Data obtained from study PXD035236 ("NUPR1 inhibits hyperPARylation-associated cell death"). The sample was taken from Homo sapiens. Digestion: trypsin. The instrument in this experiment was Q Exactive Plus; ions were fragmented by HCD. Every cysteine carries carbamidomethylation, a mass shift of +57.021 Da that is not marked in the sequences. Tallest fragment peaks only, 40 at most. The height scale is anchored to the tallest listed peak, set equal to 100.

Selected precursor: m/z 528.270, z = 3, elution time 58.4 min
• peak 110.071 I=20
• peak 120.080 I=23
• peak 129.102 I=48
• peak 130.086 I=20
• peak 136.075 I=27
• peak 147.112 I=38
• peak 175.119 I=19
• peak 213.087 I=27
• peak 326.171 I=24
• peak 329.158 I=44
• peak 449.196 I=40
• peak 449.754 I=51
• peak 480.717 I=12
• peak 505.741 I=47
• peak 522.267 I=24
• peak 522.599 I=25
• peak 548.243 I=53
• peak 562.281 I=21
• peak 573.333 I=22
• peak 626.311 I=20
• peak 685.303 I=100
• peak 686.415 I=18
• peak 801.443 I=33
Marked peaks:
* 147.112 = y1 +K
* 573.333 = y5
* 686.415 = y6 +L
* 801.443 = y7 +D
* 449.754 = y8²⁺ +P
* 548.243 = b4
* 685.303 = b5 +H
* 449.196 = b7²⁺ +PD
* 505.741 = b8²⁺ +L
* 562.281 = b9²⁺ +I
* 626.311 = b10²⁺ +Q
* 129.102 = y1-H2O
* 130.086 = y1-NH3
* 522.267 = p-H2O³⁺
* 522.599 = p-NH3³⁺
* 213.087 = internal-PD
* 326.171 = internal-PDL
* 110.071 = Imm-H
* 120.080 = Imm-F
Likeliest peptide: FREDHPDLIQNAK
How sure: 99%
PTMs: none
Molecular formula: C69H107N21O22
Monoisotopic mass: 1581.7900 Da
Cleavages seen: 8 of 12
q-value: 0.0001
Protein: Nucleolar transcription factor 1 (UBTF, P17480)
Protein positions: 179-191
Protein's organism: Homo sapiens
Residues the ladder does not order: F1-D4, N11-A12